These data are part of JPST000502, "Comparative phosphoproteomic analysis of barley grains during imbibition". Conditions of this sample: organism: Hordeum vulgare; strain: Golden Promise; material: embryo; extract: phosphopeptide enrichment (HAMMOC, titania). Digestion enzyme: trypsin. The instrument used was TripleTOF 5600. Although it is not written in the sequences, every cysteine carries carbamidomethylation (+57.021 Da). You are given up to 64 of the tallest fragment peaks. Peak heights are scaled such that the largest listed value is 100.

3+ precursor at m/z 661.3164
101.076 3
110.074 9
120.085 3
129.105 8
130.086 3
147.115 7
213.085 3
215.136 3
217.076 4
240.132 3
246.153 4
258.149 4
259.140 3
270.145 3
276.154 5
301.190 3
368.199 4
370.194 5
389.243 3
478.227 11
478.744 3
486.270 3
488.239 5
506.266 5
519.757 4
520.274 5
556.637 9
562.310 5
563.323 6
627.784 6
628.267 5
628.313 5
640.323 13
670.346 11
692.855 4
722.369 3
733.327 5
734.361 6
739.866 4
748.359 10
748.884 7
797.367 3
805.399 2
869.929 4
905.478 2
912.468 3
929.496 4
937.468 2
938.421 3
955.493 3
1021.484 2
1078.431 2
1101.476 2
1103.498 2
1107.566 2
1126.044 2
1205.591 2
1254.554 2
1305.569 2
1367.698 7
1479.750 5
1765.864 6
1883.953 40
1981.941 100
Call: TDLRS(+79.97)REDQGNIQIEK
P(correct): 80%
Other candidates: T(+79.97)DLRSREDQGNIQIEK [20%]
Positional isomers that this scan does not fully resolve.
Fragment annotation for the first candidate: {"1981.941": "precursor", "478.227": "b8-H3PO4++", "748.359": "b13-H3PO4++", "147.115": "y1", "1367.698": "b12-H3PO4", "627.784": "b11-H3PO4++", "1765.864": "y14", "276.154": "y2", "733.327": "b12++", "929.496": "y8", "258.149": "y2-H2O", "912.468": "y8-NH3", "130.086": "y1-NH3", "389.243": "y3", "486.270": "b4", "797.367": "b13++", "938.421": "b7"}